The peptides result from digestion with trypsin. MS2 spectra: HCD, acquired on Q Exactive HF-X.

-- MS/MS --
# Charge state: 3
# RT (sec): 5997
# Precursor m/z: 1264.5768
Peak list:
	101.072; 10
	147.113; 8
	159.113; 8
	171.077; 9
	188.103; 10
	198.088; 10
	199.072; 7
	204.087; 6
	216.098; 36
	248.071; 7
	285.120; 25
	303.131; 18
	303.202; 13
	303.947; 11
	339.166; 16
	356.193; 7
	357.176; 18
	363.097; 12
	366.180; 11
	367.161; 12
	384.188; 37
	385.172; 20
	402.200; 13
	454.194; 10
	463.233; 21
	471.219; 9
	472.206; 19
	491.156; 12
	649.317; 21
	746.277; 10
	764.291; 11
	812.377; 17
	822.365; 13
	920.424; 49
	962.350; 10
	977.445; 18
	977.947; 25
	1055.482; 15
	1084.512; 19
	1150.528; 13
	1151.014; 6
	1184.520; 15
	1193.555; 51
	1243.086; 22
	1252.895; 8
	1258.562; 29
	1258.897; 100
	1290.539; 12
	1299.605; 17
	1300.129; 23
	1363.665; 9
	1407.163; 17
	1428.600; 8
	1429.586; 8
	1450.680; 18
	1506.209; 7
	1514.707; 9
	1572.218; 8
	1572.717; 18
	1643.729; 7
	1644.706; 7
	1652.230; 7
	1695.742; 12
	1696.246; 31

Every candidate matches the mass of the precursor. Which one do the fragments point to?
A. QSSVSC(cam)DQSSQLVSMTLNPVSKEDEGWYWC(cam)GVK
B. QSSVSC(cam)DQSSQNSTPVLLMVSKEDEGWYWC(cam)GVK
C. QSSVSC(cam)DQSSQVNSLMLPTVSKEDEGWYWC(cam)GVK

Candidate A, QSSVSC(cam)DQSSQLVSMTLNPVSKEDEGWYWC(cam)GVK.

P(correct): 99%
Peak assignments:
ion	m/z
y1	147.113
y3	303.202
y4	463.233
y5	649.317
y6	812.377
y8	1055.482
y9	1184.520
y11	1428.600
y13	1643.729
y13²⁺	822.365
y15²⁺	920.424
y16²⁺	977.445
y18²⁺	1084.512
y20²⁺	1193.555
y21²⁺	1243.086
y22²⁺	1299.605
y23²⁺	1363.665
y24²⁺	1407.163
y25²⁺	1450.680
y26²⁺	1514.707
y28²⁺	1652.230
y29²⁺	1695.742
b2	216.098
b3	303.131
b4	402.200
b7	764.291
b28²⁺	1572.218
y26-NH3²⁺	1506.209
b2-H2O	198.088
b2-NH3	199.072
b3-H2O	285.120
b4-H2O	384.188
b4-NH3	385.172
b5-H2O	471.219
b5-NH3	472.206
b7-H2O	746.277
b9-NH3	962.350
b12-NH3	1290.539
a1	101.072
a2	188.103
precursor-H2O³⁺	1258.562
precursor-NH3³⁺	1258.897
int. SC(cam)	248.071
int. SC(cam)D	363.097
int. SC(cam)DQ	491.156
y16²⁺ M+1	977.947
b28²⁺ M+1	1572.717
y29²⁺ M+1	1696.246